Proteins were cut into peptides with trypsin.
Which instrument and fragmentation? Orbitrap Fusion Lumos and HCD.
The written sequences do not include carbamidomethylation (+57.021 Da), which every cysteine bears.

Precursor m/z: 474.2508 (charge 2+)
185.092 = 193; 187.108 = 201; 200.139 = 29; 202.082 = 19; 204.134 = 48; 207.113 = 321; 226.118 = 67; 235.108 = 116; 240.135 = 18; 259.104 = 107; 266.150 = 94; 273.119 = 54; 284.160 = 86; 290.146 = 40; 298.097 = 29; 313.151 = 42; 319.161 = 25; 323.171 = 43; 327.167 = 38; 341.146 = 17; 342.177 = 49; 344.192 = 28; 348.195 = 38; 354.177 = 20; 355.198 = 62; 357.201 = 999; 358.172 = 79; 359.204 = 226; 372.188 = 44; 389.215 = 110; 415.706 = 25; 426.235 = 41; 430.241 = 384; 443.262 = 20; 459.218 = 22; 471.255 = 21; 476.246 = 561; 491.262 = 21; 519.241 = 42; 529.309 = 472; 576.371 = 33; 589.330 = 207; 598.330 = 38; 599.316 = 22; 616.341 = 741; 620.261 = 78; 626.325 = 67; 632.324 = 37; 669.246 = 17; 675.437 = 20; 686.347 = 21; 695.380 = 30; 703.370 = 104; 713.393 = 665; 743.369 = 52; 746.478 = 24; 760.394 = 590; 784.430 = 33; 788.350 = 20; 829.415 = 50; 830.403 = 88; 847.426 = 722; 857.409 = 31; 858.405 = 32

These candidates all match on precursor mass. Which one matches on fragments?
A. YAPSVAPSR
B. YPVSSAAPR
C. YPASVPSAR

The answer is A. Looking at matched b and y ions, we get 9 for A, 2 for B and 5 for C.

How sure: 99%
Marked peaks: 185.092 (PS internal), 207.113 (a2), 235.108 (b2), 266.150 (PSV-H2O internal), 284.160 (PSV internal), 342.177 (y3-NH3), 348.195 (y7-H2O 2+), 355.198 (APSV internal), 357.201 (y7 2+), 359.204 (y3), 430.241 (y4), 529.309 (y5), 598.330 (y6-H2O), 599.316 (y6-NH3), 616.341 (y6), 686.347 (b7), 695.380 (y7-H2O), 713.393 (y7), 784.430 (y8)
Probable second peptide in the scan: VSGNISVDR, 2+, precursor 473.75. Ions: 187.108 (b2), 290.146 (y2), 358.172 (b4), 389.215 (y3), 471.255 (b5), 476.246 (y4), 589.330 (y5), 703.370 (y6), 760.394 (y7), 847.426 (y8)